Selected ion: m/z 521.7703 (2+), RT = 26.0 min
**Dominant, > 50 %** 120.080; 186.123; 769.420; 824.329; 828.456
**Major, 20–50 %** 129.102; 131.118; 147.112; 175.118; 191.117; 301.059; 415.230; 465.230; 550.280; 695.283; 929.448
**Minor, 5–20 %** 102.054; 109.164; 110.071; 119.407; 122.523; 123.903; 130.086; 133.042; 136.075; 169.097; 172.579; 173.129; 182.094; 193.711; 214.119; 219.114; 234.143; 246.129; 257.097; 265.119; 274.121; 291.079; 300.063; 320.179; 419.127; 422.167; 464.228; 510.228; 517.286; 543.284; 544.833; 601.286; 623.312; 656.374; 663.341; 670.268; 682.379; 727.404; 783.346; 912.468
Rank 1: LC[Carbamidomethyl]SGDHILK
Probability: 99%
Modified residues: carbamidomethylation on C2
Chemical formula: C44H75N13O14S
Calculated mass: 1041.5277 Da
Error: -1.6 ppm
Explained intensity: 30%
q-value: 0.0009
Protein match: Multiple PDZ domain protein (MPDZ, O75970)
Position in protein: 296-304
Observed mass: 1041.526 Da
Order not shown by the fragments: G4-H6
Ion assignments:
y1 147.112
y6 682.379
y7 769.420
y8 929.448
y8(2+) 465.230
b2 274.121
b6 670.268
b7 783.346
y1-18 129.102
y1-17 130.086
a2 246.129
immonium H 110.071
immonium C(cam) 133.042

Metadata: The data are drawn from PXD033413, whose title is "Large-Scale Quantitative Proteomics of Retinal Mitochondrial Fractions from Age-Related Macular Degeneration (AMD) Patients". Species: Homo sapiens. The sample: material: retinal pigment epithelium, organelle-enriched fraction; clinical group: no AMD (Minnesota Grading System stage 1). Protease used: trypsin. Instrument | Orbitrap Fusion Lumos.